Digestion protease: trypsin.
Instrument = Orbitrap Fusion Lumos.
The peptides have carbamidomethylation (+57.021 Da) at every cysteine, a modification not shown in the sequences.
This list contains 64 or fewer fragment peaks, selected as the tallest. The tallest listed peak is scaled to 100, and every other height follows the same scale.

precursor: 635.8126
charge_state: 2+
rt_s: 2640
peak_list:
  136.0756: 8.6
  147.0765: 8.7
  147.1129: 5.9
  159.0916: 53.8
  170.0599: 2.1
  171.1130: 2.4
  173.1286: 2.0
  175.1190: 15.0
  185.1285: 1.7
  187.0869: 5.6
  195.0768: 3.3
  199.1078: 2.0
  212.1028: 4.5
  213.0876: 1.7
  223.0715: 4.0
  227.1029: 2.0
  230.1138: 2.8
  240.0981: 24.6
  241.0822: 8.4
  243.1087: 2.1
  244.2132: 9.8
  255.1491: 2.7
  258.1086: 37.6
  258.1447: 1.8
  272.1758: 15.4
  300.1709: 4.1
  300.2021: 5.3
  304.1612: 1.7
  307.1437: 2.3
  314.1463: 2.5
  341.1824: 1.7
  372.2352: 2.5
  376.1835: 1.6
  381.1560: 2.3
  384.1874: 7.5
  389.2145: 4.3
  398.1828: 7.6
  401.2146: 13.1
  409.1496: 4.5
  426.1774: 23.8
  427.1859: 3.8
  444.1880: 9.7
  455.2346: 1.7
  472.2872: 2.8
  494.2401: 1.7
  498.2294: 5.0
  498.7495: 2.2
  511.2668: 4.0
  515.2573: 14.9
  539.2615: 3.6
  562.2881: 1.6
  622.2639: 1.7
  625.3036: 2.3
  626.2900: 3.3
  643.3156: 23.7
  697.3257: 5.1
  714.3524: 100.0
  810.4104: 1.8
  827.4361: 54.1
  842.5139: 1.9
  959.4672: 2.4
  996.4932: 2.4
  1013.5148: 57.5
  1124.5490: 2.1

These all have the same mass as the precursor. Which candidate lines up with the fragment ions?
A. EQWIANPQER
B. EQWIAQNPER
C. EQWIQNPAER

Candidate B.

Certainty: 0.99
Annotated peaks:
175.12,y1
304.16,y2
401.21,y3
515.26,y4
643.32,y5
714.35,y6
827.44,y7
1013.51,y8
258.11,b2
444.19,b3
384.19,y3-NH3
498.23,y4-NH3
625.30,y5-H2O
626.29,y5-NH3
697.33,y6-NH3
810.41,y7-NH3
996.49,y8-NH3
498.75,y8-NH3++
1124.55,y9-NH3
562.29,y9-H2O++
240.10,b2-H2O
241.08,b2-NH3
426.18,b3-H2O
539.26,b4-H2O
230.11,a2
185.13,internal-IA
199.11,internal-PE-CO
212.10,internal-NP
227.10,internal-PE
243.11,internal-QN
272.18,internal-WI-CO
300.17,internal-WI
314.15,internal-AQN
159.09,W immonium